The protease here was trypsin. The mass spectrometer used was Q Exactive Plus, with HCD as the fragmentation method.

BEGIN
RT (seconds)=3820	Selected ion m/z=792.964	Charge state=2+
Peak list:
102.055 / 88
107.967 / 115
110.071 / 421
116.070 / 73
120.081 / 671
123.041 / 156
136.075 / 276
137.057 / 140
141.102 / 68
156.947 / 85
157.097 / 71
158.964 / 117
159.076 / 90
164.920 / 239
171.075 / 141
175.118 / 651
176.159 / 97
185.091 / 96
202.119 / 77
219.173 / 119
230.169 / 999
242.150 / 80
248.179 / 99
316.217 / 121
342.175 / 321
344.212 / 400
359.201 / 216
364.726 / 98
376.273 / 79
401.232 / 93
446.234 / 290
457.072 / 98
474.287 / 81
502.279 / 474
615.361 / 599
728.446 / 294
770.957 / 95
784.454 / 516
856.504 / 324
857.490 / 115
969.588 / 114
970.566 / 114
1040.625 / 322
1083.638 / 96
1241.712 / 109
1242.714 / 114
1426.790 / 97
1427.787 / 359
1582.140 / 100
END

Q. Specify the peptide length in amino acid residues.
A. The peptide has 13 residues.

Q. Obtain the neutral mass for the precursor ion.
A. Result 1583.913 Da; calc: (m/z − 1.00728) × 2.

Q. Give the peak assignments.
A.
mz,ion
175.118,y1
359.201,y3
446.234,y4
970.566,y9
1083.638,y10
1241.712,y12
344.212,b1
401.232,b2
502.279,b3
615.361,b4
728.446,b5
856.504,b6
969.588,b7
1040.625,b8
342.175,y3-NH3
316.217,a1
474.287,a3
784.454,precursor-NH3(2+)
157.097,internal SP-CO
159.076,internal GT
185.091,internal SP
242.150,internal LQ
230.169,whole tag
1242.714,y12 M+1

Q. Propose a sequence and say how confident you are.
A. [TMT6plex]-NGTILQLAVSPSR
Certainty: 0.99

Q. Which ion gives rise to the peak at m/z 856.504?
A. The ion b6 gives the peak at m/z 856.504; it corresponds to the first 6 residues (NGTILQ), charge 1+.

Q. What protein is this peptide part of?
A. Engulfment and cell motility protein 2 (Elmo2, Q8BHL5), residues 71 to 83.